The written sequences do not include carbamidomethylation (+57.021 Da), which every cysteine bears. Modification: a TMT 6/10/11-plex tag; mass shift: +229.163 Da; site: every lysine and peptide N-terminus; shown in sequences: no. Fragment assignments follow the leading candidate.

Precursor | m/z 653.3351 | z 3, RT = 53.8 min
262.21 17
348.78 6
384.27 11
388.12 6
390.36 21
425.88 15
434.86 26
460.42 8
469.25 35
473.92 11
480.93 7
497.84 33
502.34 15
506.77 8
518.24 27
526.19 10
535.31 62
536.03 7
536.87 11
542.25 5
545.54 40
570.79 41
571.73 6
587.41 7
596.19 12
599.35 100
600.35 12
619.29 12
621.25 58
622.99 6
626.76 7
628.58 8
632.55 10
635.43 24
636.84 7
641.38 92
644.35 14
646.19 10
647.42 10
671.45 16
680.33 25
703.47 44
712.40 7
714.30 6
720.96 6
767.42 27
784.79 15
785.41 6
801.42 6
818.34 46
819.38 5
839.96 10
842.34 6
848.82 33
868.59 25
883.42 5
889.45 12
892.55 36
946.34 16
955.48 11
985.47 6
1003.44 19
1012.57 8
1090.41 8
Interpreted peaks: 262.21 -> y(2) +SR | 518.24 -> y(4) +QQ | 646.19 -> y(5) +Q | 703.47 -> y(6) +G | 818.34 -> y(7) +D | 889.45 -> y(8) +A | 946.34 -> y(9) +G | 473.92 -> y(9)^2 | 1003.44 -> y(10) +G | 502.34 -> y(10)^2 | 1090.41 -> y(11) +S | 545.54 -> y(11)^2 | 596.19 -> y(12)^2 +T | 680.33 -> y(14)^2 +PA | 599.35 -> b(5) | 767.42 -> b(7) +PA | 868.59 -> b(8) +T | 434.86 -> b(8)^2 | 955.48 -> b(9) +S | 1012.57 -> b(10) +G | 506.77 -> b(10)^2 | 535.31 -> b(11)^2 +G | 570.79 -> b(12)^2 +A | 628.58 -> b(13)^2 +D | 720.96 -> b(15)^2 +GQ | 784.79 -> b(16)^2 +Q | 848.82 -> b(17)^2 +Q | 892.55 -> b(18)^2 +S | 801.42 -> y(7)-NH3 | 985.47 -> y(10)-H2O | 536.87 -> y(11)-H2O^2 | 587.41 -> y(12)-H2O^2 | 671.45 -> y(14)-H2O^2 | 469.25 -> b(9)-H2O^2 | 497.84 -> b(10)-H2O^2 | 619.29 -> b(13)-H2O^2 | 839.96 -> b(17)-H2O^2 | 883.42 -> b(18)-H2O^2 | 600.35 -> b(5) 13C | 819.38 -> y(7) 13C
Putative IDs: {"LAGGAPATSGGADGQQQSR": "secure, 99%"}
Modifications: only the fixed ones
Molecular formula: C76[13C]4H133N26[15N]O30
Precursor error: +0.9 ppm
Protein match: Uncharacterized protein (PAPYR_9643, A0ABQ8UAH4)
Location: 36-54
Measured neutral mass: 1956.983 Da
Residues whose order the peaks leave open: L1-A5, P6-A7

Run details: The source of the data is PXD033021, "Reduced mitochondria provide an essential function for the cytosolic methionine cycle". The sample originates from Paratrimastix pyriformis. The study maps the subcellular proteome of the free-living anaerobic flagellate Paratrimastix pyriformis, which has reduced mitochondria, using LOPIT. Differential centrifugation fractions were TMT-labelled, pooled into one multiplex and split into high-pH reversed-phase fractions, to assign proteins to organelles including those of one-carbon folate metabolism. Conditions of this sample: material: cells; tmt channels: differential centrifugation subcellular fractions (LOPIT). Digestion: trypsin. Spectra were acquired by CID fragmentation; the instrument was Orbitrap Fusion. Low-resolution MS/MS; allow 0.5 m/z on fragment masses.